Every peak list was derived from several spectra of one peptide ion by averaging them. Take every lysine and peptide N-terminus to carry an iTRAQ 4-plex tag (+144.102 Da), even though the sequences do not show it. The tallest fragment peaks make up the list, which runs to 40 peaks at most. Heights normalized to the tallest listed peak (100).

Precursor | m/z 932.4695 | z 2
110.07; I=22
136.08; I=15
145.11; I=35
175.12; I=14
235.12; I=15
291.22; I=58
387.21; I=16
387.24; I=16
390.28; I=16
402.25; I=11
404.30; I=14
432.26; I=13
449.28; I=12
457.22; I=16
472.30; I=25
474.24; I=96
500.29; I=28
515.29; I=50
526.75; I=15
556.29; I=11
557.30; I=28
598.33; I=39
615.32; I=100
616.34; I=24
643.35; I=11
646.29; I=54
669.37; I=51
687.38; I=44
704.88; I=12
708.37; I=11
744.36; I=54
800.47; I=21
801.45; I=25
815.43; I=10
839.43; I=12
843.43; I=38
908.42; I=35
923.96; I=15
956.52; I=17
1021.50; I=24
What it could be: {"QNLDEVIYVGDNANR": "confident, 99%"}
Modified residues: only the fixed ones; Chemical formula: C76[13C]3H126N23[15N]O28; Theoretical neutral mass: 1862.9244 Da; Matched intensity: 53%
Annotation: [(175.12, "y1"), (474.24, "y4"), (646.29, "y6"), (908.42, "y8"), (1021.50, "y9"), (387.21, "b2"), (500.29, "b3"), (615.32, "b4"), (744.36, "b5"), (843.43, "b6"), (956.52, "b7"), (457.22, "y4-NH3"), (472.30, "a3"), (815.43, "a6"), (923.96, "prec-NH3++"), (136.08, "imm(Y)"), (145.11, "tag ion")]

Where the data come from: The sample was sourced from Plasmodium falciparum. The fragments were produced by HCD.